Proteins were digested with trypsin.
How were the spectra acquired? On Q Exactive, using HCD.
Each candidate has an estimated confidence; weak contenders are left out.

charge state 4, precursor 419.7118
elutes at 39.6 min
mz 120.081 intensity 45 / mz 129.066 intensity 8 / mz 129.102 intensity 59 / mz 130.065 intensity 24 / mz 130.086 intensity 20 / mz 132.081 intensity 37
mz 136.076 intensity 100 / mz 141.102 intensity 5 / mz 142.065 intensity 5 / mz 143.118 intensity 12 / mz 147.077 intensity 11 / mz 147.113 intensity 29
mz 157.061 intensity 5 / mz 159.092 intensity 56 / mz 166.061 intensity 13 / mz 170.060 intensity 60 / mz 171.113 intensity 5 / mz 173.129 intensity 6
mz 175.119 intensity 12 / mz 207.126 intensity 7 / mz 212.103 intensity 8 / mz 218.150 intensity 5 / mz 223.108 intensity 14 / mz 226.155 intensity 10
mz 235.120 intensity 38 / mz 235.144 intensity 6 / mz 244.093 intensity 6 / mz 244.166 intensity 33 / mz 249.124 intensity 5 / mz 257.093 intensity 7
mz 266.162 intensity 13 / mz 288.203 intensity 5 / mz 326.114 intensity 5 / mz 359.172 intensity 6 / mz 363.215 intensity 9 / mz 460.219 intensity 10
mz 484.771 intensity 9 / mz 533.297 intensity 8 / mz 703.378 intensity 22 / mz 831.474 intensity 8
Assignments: 147.113 [y1 +K], 244.166 [y2 +P], 703.378 [y6], 831.474 [y7 +K], 484.771 [y8^2 +H], 533.297 [y9^2 +P], 129.102 [y1-H2O], 130.086 [y1-NH3], 226.155 [y2-H2O], 207.126 [internal PH-CO], 212.103 [internal PN], 235.120 [internal PH], 249.124 [internal FT], 266.162 [internal HK], 359.172 [internal PNF], 363.215 [internal PHK], 460.219 [internal PNFT], 120.081 [immonium F], 136.076 [immonium Y], 159.092 [immonium W]
Matches:
- WSSSYPHKPNFTPK: 90%
Calculated monoisotopic mass: 1674.8154 Da
Backbone bonds with an ion: 6 of 13
Order not fixed by the main ion series: W1-Y5, P9-T12